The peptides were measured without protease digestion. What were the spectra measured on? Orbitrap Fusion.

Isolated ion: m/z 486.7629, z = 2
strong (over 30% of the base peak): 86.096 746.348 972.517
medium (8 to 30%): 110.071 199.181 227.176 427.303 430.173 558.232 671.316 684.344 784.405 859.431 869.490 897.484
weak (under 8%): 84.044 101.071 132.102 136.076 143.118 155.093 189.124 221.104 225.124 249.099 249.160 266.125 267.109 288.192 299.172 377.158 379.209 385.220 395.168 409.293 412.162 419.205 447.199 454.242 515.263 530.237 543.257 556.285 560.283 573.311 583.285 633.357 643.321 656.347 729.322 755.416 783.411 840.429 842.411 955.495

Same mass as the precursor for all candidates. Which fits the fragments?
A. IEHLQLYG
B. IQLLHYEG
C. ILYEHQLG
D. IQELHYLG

Option C.

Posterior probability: 0.99
Labelled peaks:
84.044,immonium E-H2O
86.096,immonium L/I
101.071,immonium Q
110.071,immonium H
136.076,immonium Y
189.124,y2
199.181,a2
227.176,b2
249.099,internal EH-H2O
266.125,internal HQ
267.109,internal EH
299.172,y3-H2O
377.158,internal EHQ-H2O
379.209,internal HQL
395.168,internal EHQ
412.162,internal YEH-H2O
430.173,internal YEH
454.242,y4
543.257,internal LYEH
558.232,internal YEHQ
583.285,y5
656.347,b5
729.322,y6-NH3
746.348,y6
784.405,b6
842.411,y7-NH3
859.431,y7
869.490,a7
897.484,b7
972.517,prec
Looks chimeric with: RLDNGQVGL/2 at m/z 486.27, with y1 132.102, y3 288.192, b3 385.220, b5 556.285, b6 684.344, b7 783.411, b8 840.429